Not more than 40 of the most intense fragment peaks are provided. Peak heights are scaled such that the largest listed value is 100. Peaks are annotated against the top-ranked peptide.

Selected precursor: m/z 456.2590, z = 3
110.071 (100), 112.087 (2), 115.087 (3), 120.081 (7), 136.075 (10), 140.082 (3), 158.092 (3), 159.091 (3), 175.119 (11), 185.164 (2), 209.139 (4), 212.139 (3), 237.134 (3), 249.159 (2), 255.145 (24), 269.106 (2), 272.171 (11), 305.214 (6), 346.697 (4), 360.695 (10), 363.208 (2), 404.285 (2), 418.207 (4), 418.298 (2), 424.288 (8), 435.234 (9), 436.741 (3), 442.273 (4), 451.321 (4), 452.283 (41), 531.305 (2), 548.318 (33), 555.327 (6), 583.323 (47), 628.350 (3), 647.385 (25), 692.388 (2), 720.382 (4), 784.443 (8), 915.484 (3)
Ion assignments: y1 +R = 175.12; y2 +P = 272.17; y3 +Y = 435.23; y4 +L = 548.32; y5 +V = 647.39; y6 +H = 784.44; y7 +M = 915.48; b1 +[TMTpro]-F = 452.28; b2 +M = 583.32; b3 +H = 720.38; b3^2 = 360.70; y1-NH3 = 158.09; y2-NH3 = 255.15; y3-NH3 = 418.21; a1 = 424.29; a2 = 555.33; a3 = 692.39; HV-CO internal = 209.14; HV internal = 237.13; MH internal = 269.11; immonium H = 110.07; immonium R-NH3 = 112.09; immonium F = 120.08; immonium Y = 136.08; cleaved tag = 305.21
Match: [TMTpro]-FMHVLYPR
Estimated probability: 99%
Close rivals: -
Explained intensity: 90%
Backbone bonds with an ion: 7 of 7
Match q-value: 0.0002
Protein: Protein YIPF6 (YIPF6, Q96EC8)
Position in protein: 73-80
Taxon: Homo sapiens
Neutral mass: 1365.755 Da
Order not shown by the fragments: none

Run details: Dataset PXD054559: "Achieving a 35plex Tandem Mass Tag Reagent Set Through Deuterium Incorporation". Derived from Homo sapiens. Protease used: trypsin. Note that fragmentation was by HCD.